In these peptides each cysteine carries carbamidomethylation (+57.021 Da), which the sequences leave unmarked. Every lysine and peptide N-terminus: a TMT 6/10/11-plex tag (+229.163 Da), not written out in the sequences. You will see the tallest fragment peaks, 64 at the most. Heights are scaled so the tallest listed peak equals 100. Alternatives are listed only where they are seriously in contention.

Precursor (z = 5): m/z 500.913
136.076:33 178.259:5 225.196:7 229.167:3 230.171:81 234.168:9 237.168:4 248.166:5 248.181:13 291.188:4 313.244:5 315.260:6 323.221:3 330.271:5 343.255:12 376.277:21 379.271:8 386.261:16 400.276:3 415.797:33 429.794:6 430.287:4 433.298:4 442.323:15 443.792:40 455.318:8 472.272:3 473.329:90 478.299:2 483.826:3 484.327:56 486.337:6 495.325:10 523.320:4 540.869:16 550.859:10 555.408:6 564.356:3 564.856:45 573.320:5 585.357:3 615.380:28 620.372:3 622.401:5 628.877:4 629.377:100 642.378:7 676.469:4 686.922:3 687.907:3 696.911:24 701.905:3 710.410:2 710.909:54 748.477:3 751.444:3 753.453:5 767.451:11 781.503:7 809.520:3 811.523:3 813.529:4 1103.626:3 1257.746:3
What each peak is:
y1 +K: 376.277
y2 +P: 473.329
y2 2+: 237.168
y3 2+ +K: 415.797
y4 2+ +H: 484.327
y4 3+: 323.221
y5 2+ +I: 540.869
y6 2+ +Y: 622.401
y7 2+ +E: 686.922
y8 2+ +E: 751.444
b1 +L: 343.255
b2 +G: 400.276
b3 2+ +K: 379.271
b4 2+ +E: 443.792
b6 2+ +IE: 564.856
b7 +E: 1257.746
b7 2+: 629.377
b8 2+ +Y: 710.909
b9 2+ +I: 767.451
y2-H2O: 455.318
b7-H2O 2+: 620.372
b8-H2O 2+: 701.905
a1: 315.260
internal HK: 495.325
imm Y: 136.076
tag ion: 230.171
Interpretation: LGKEIEEYIHKPK
Estimated confidence: firm, 99%
PTMs: only the fixed ones
Calculated monoisotopic mass: 2499.5236 Da
Explained intensity: 73%
Bond coverage: 12 of 12
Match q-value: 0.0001
Measured neutral mass: 2499.529 Da
Order not shown by the fragments: none

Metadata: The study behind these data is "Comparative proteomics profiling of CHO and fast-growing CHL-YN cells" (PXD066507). Species sampled: Cricetulus griseus. The sample: tmt channels: CHO-K1-IgG cells, CHL-YN-IgG cells, lung tissue (triplicates); fraction: 24. The proteins had been digested by trypsin. Recorded with HCD fragmentation (instrument: Orbitrap Fusion Lumos).